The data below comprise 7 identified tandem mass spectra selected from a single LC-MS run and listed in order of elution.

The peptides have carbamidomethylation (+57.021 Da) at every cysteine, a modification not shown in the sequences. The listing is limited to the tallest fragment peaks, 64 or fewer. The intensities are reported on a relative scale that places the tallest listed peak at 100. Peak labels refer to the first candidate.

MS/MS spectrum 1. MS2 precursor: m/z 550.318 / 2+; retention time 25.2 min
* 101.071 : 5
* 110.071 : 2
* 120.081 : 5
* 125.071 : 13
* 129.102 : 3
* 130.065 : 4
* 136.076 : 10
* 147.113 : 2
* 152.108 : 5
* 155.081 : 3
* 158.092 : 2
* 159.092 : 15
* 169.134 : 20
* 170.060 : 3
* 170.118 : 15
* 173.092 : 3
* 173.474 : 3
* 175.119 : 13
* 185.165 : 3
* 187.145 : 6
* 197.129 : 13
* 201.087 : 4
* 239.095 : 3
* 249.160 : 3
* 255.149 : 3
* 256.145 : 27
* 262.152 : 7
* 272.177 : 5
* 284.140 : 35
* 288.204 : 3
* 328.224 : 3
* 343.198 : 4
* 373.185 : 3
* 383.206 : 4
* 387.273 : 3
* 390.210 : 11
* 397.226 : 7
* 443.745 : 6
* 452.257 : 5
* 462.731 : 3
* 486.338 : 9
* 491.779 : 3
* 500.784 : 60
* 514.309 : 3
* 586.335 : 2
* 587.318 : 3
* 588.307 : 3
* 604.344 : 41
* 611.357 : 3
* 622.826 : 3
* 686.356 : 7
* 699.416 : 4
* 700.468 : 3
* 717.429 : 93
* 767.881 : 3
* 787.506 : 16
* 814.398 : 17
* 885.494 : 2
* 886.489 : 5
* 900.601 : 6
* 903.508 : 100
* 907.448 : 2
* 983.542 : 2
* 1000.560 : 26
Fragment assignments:
* 101.07 = imm. Q
* 158.09 = y1-NH3
* 159.09 = imm. W
* 169.13 = a2
* 175.12 = y1
* 197.13 = b2
* 256.15 = int. PW-CO
* 262.15 = y2
* 284.14 = int. PW
* 328.22 = int. LK[hydroxyisobutyryl]
* 343.20 = int. K[hydroxyisobutyryl]Q
* 373.19 = y3-NH3
* 383.21 = b3
* 390.21 = y3
* 397.23 = int. PWL
* 443.75 = y6-NH3²⁺
* 452.26 = y6²⁺
* 491.78 = y7-H2O²⁺
* 500.78 = y7²⁺
* 586.34 = y4-H2O
* 587.32 = y4-NH3
* 604.34 = y4
* 611.36 = int. PWLK[hydroxyisobutyryl]
* 699.42 = y5-H2O
* 717.43 = y5
* 885.49 = y6-H2O
* 886.49 = y6-NH3
* 903.51 = y6
* 983.54 = y7-NH3
* 1000.56 = y7
Candidate sequences:
1. VPWLK[hydroxyisobutyryl]QSR, fairly high
Calculated monoisotopic mass: 1098.6186 Da

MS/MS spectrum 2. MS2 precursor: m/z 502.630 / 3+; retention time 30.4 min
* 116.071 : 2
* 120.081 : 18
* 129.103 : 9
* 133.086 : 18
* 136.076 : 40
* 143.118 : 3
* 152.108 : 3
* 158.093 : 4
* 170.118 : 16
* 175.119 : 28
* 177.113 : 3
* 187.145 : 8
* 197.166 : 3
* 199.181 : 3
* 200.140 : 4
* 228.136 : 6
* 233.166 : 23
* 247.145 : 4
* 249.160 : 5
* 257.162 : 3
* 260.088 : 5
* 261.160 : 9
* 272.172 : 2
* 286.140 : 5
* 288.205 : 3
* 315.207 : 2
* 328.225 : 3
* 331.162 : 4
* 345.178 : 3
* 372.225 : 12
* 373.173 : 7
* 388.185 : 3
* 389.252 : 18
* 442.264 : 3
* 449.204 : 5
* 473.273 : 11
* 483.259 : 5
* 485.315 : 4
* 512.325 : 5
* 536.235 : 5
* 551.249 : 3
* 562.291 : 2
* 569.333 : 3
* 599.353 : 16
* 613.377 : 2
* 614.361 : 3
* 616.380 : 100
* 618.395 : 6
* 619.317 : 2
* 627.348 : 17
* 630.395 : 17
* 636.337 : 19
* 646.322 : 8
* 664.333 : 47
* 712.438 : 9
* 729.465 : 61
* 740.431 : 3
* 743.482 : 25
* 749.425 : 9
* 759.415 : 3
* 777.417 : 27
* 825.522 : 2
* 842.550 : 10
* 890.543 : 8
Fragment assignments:
* 136.08 = imm. Y
* 158.09 = y1-NH3
* 175.12 = y1
* 200.14 = int. IN-CO
* 228.14 = int. IN
* 260.09 = int. SDG
* 286.14 = int. DGI
* 328.23 = int. LK[hydroxyisobutyryl]
* 331.16 = b3
* 372.23 = y2-NH3
* 373.17 = int. SDGI
* 388.19 = b4
* 389.25 = y2
* 449.20 = int. DGIY
* 483.26 = b5-H2O
* 485.32 = y3-NH3
* 599.35 = y4-NH3
* 616.38 = y4
* 636.34 = a6
* 646.32 = b6-H2O
* 664.33 = b6
* 712.44 = y5-NH3
* 729.47 = y5
* 749.43 = a7
* 777.42 = b7
* 825.52 = y6-NH3
* 842.55 = y6
Candidate sequences:
1. KSDGIYIINLK[hydroxyisobutyryl]R, fairly high
Calculated monoisotopic mass: 1504.8613 Da

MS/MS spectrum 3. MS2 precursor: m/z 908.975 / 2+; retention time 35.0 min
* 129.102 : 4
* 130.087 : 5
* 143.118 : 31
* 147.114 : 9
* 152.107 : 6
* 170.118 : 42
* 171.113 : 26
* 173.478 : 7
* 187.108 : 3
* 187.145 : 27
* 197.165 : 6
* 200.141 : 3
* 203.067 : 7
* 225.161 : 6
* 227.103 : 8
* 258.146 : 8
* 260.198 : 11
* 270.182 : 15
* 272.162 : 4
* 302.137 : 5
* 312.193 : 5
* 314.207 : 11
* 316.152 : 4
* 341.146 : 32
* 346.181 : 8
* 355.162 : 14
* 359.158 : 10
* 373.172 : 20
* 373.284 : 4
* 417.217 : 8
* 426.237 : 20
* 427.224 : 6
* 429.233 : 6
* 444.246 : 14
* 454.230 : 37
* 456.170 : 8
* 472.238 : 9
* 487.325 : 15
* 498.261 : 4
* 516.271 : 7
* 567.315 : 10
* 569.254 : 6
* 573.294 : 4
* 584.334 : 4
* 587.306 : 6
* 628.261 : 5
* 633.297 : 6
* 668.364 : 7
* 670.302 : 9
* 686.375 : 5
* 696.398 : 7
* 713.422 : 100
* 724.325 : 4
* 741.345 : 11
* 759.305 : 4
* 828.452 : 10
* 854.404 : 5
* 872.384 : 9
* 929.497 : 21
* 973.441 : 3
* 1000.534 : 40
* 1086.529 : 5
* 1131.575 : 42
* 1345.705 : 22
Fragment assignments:
* 129.10 = y1-H2O
* 130.09 = y1-NH3
* 143.12 = a2
* 147.11 = y1
* 171.11 = b2
* 203.07 = int. SD
* 227.10 = int. PE
* 258.15 = b3
* 260.20 = y2
* 302.14 = int. SDV
* 314.21 = int. VK[hydroxyisobutyryl]
* 316.15 = int. LSD
* 341.15 = int. PEN
* 346.18 = int. K[hydroxyisobutyryl]M
* 355.16 = b4-H2O
* 373.17 = b4
* 373.28 = y3
* 417.22 = int. K[hydroxyisobutyryl]MA
* 429.23 = int. DVK[hydroxyisobutyryl]
* 444.25 = a5
* 454.23 = b5-H2O
* 472.24 = b5
* 487.33 = y4
* 516.27 = int. SDVK[hydroxyisobutyryl]
* 567.32 = int. PENII
* 668.36 = b6-H2O
* 686.38 = b6
* 696.40 = y6-NH3
* 713.42 = y6
* 828.45 = y7
* 929.50 = y8
* 1000.53 = y9
* 1131.58 = y10
* 1345.71 = y11
Candidate sequences:
1. GLSDVK[hydroxyisobutyryl]MATDPENIIK, fairly high
Calculated monoisotopic mass: 1815.9288 Da

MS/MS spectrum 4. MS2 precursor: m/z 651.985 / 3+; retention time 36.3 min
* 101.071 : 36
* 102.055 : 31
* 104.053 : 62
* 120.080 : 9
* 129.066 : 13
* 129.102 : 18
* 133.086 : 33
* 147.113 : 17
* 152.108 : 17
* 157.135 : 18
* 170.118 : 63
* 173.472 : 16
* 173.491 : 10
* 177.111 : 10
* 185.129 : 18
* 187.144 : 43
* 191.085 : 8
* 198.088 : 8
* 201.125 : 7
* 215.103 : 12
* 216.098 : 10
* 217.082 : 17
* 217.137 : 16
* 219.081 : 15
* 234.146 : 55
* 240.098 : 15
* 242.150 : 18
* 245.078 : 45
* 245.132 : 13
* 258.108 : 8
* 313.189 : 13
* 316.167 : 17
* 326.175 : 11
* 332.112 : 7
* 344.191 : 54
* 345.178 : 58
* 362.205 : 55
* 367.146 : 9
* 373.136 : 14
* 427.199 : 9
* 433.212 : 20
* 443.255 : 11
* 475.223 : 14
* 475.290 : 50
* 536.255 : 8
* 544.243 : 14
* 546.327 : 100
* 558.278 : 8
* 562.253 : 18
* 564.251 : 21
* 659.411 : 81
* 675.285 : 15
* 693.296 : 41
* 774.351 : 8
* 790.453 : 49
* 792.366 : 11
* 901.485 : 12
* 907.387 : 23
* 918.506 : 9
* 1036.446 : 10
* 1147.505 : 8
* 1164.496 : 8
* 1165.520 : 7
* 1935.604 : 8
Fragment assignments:
* 101.07 = imm. Q
* 102.06 = imm. E
* 104.05 = imm. M
* 129.10 = y1-H2O
* 147.11 = y1
* 157.14 = int. LA-CO
* 185.13 = int. LA
* 191.09 = a2
* 198.09 = int. QS-H2O
* 215.10 = int. VD
* 216.10 = int. QS
* 217.08 = int. DE-CO
* 217.14 = int. ML-CO
* 219.08 = b2
* 234.15 = y2
* 240.10 = int. EQ-H2O
* 242.15 = int. IQ
* 245.08 = int. DE
* 245.13 = int. ML
* 258.11 = int. EQ
* 313.19 = int. AIQ
* 332.11 = b3-H2O
* 344.19 = y3-H2O
* 345.18 = y3-NH3
* 362.21 = y3
* 373.14 = int. DEQ
* 433.21 = int. SMK[hydroxyisobutyryl]
* 443.26 = int. K[hydroxyisobutyryl]EV
* 475.22 = int. MK[hydroxyisobutyryl]E
* 475.29 = y4
* 546.33 = y5
* 558.28 = int. K[hydroxyisobutyryl]EVD
* 562.25 = int. SMK[hydroxyisobutyryl]E
* 564.25 = b4
* 659.41 = y6
* 675.29 = b5-H2O
* 693.30 = b5
* 774.35 = b6-H2O
* 790.45 = y7
* 792.37 = b6
* 901.49 = y8-NH3
* 907.39 = b7
* 918.51 = y8
* 1036.45 = b8
* 1164.50 = b9
Candidate sequences:
1. MSMK[hydroxyisobutyryl]EVDEQMLAIQSK, fairly high
Calculated monoisotopic mass: 1952.9257 Da

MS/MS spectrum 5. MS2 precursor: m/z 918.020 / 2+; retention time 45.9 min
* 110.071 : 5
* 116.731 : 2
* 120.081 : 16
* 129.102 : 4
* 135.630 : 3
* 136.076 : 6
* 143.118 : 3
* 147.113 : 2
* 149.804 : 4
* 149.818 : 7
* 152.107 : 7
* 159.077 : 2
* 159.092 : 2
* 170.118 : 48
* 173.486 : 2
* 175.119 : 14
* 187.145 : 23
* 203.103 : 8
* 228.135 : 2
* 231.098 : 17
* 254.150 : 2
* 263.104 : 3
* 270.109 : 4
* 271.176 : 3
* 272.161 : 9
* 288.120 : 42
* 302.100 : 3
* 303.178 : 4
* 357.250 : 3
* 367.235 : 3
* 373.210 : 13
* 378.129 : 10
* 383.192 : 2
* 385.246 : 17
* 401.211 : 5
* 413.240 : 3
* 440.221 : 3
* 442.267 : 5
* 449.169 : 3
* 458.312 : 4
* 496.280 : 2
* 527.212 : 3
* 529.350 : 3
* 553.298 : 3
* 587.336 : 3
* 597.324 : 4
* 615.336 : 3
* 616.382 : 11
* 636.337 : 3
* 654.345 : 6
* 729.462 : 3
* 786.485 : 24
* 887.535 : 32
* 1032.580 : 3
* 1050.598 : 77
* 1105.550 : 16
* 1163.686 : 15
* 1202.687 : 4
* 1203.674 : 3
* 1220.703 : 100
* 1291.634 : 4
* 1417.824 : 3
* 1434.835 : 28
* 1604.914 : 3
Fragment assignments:
* 136.08 = imm. Y
* 159.08 = int. TG
* 175.12 = y1
* 203.10 = a2
* 231.10 = b2
* 270.11 = b3-H2O
* 271.18 = y2-NH3
* 272.16 = int. K[hydroxyisobutyryl]G
* 288.12 = b3
* 383.19 = b4-H2O
* 385.25 = int. GLK[hydroxyisobutyryl]
* 442.27 = int. GLK[hydroxyisobutyryl]G
* 458.31 = y4
* 529.35 = y5
* 597.32 = b5-H2O
* 615.34 = b5
* 616.38 = y6
* 654.35 = b6-H2O
* 729.46 = y7
* 786.49 = y8
* 887.54 = y9
* 1032.58 = y10-H2O
* 1050.60 = y10
* 1163.69 = y11
* 1202.69 = y12-H2O
* 1203.67 = y12-NH3
* 1220.70 = y12
* 1434.84 = y13
Candidate sequences:
1. TEGLK[hydroxyisobutyryl]GIYTGLSAGLLR, fairly high
Calculated monoisotopic mass: 1834.0200 Da

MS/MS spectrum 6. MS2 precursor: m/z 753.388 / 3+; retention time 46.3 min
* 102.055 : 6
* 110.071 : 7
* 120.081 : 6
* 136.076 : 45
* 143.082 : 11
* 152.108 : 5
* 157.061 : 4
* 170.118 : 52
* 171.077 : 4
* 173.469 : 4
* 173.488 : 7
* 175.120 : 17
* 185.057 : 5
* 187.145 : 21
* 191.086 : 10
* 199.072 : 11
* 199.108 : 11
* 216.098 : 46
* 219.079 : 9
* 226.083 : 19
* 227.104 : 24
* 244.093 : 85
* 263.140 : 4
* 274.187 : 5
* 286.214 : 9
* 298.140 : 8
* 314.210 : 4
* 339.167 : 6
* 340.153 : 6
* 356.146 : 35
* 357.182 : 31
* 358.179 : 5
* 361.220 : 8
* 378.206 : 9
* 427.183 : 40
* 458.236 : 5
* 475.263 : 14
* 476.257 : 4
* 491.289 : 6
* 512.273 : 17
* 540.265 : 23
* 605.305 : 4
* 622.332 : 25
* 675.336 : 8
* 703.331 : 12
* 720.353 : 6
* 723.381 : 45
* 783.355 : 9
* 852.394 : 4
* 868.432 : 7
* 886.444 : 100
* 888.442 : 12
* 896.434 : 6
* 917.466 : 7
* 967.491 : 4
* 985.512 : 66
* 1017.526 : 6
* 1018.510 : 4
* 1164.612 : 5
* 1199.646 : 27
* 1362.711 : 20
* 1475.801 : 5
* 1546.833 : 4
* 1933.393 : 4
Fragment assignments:
* 102.06 = imm. E
* 120.08 = imm. F
* 136.08 = imm. Y
* 175.12 = y1
* 199.11 = int. PE-CO
* 216.10 = a2
* 226.08 = b2-H2O
* 227.10 = int. PE
* 244.09 = b2
* 263.14 = int. VY
* 274.19 = y2
* 286.21 = int. K[hydroxyisobutyryl]V-CO
* 314.21 = int. K[hydroxyisobutyryl]V
* 339.17 = b3-H2O
* 340.15 = b3-NH3
* 356.15 = int. PEE
* 357.18 = b3
* 361.22 = y3
* 378.21 = int. YK[hydroxyisobutyryl]
* 427.18 = int. PEEA
* 458.24 = y4-NH3
* 475.26 = y4
* 491.29 = int. LYK[hydroxyisobutyryl]
* 540.27 = int. PEEAL
* 605.31 = y5-NH3
* 622.33 = y5
* 703.33 = int. PEEALY
* 723.38 = y6
* 783.36 = b7
* 868.43 = y7-H2O
* 886.44 = y7
* 896.43 = b8
* 985.51 = y8
* 1199.65 = y9
* 1362.71 = y10
* 1475.80 = y11
* 1546.83 = y12
Candidate sequences:
1. NEIPEEALYK[hydroxyisobutyryl]VYTFNSVR, fairly high
Calculated monoisotopic mass: 2257.1267 Da

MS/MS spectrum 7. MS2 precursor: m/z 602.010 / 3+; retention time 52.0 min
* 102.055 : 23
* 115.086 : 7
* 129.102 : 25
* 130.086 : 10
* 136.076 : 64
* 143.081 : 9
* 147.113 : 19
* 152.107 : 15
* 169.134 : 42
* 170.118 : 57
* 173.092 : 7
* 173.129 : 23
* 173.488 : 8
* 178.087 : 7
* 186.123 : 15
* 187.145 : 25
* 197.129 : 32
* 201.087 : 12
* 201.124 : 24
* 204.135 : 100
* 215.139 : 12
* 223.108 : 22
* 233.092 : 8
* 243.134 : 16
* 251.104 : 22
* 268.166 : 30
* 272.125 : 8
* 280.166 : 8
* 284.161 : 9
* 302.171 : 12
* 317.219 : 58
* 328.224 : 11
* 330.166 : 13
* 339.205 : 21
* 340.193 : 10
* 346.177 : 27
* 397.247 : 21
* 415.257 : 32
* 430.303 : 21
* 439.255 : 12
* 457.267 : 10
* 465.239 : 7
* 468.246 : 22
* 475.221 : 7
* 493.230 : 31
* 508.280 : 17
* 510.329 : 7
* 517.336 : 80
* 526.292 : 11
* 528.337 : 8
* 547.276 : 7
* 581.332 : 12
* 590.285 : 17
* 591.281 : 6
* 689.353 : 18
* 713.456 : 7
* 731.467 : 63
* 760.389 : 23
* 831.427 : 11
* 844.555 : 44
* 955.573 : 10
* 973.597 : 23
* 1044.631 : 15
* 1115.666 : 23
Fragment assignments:
* 102.06 = imm. E
* 115.09 = int. AA-CO
* 129.10 = y1-H2O
* 130.09 = y1-NH3
* 136.08 = imm. Y
* 143.08 = int. AA
* 147.11 = y1
* 169.13 = int. PV-CO
* 173.09 = int. AE-CO
* 173.13 = int. SL-CO
* 186.12 = y2-H2O
* 197.13 = int. PV
* 201.09 = int. AE
* 201.12 = int. SL
* 204.14 = y2
* 215.14 = int. LE-CO
* 223.11 = a2
* 233.09 = b2-H2O
* 243.13 = int. LE
* 251.10 = b2
* 268.17 = int. PVA
* 272.13 = int. AAE
* 284.16 = int. K[hydroxyisobutyryl]S-H2O
* 302.17 = int. K[hydroxyisobutyryl]S
* 317.22 = y3
* 328.22 = int. LK[hydroxyisobutyryl]
* 330.17 = int. SLE
* 339.21 = int. PVAA
* 346.18 = b3-H2O
* 397.25 = int. LK[hydroxyisobutyryl]S-H2O
* 415.26 = int. LK[hydroxyisobutyryl]S
* 430.30 = y4
* 439.26 = int. LEPV
* 457.27 = int. ELK[hydroxyisobutyryl]
* 465.24 = a4
* 468.25 = int. PVAAE
* 475.22 = b4-H2O
* 493.23 = b4
* 517.34 = y5
* 528.34 = int. LK[hydroxyisobutyryl]SL
* 581.33 = int. PVAAEL
* 590.29 = b5
* 689.35 = b6
* 713.46 = y6-H2O
* 731.47 = y6
* 760.39 = b7
* 831.43 = b8
* 844.56 = y7
* 973.60 = y8
* 1044.63 = y9
* 1115.67 = y10
Candidate sequences:
1. YSLEPVAAELK[hydroxyisobutyryl]SLLGK, fairly high
Calculated monoisotopic mass: 1803.0030 Da

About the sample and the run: The sample derives from Mus musculus. The protease used was trypsin. Mass spectrometer Q Exactive Plus, fragmentation HCD.